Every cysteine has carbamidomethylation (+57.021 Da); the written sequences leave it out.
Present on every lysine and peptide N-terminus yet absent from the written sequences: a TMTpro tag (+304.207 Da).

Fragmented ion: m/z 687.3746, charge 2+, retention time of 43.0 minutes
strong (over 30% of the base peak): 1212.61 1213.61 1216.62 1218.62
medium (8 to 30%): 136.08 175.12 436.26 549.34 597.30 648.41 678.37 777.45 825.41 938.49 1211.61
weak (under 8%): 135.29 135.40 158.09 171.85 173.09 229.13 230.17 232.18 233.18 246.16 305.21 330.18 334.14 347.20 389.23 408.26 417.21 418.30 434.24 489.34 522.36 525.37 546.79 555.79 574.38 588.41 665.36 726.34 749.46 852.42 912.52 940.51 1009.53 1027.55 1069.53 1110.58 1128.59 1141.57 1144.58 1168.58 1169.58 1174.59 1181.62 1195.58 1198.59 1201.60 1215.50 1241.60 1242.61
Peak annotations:
ion	m/z
immonium Y	136.08
y1-17	158.09
y1	175.12
y2-17	229.13
y2	246.16
tag ion	305.21
y3-17	330.18
y3	347.20
a1	408.26
y4-17	417.21
y4	434.24
b1	436.26
b2	549.34
y5	597.30
b3	648.41
parent-18^2	678.37
y6	726.34
a4	749.46
b4	777.45
y7	825.41
a5	912.52
y8	938.49
b5	940.51
b6-18	1009.53
b6	1027.55
b7-18	1110.58
b7	1128.59
b8-18	1181.62
Leading candidate: MLVEYSTAR, probability 0.99
Mods: only the fixed ones
Backbone bonds with an ion: 8 of 8
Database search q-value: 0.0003
Protein match: Golgi to ER traffic protein 4 homolog (Get4, Q9D1H7)
Residues: 178-186
Taxon: Mus musculus
Order not fixed by the main ion series: none

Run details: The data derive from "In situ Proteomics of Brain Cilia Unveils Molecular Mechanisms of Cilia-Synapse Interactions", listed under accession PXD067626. Biological source: Mus musculus. Sample details: extract: streptavidin-enriched biotinylated proteins; fraction: fraction 6. The enzyme used for digestion was trypsin. Fragmentation: HCD.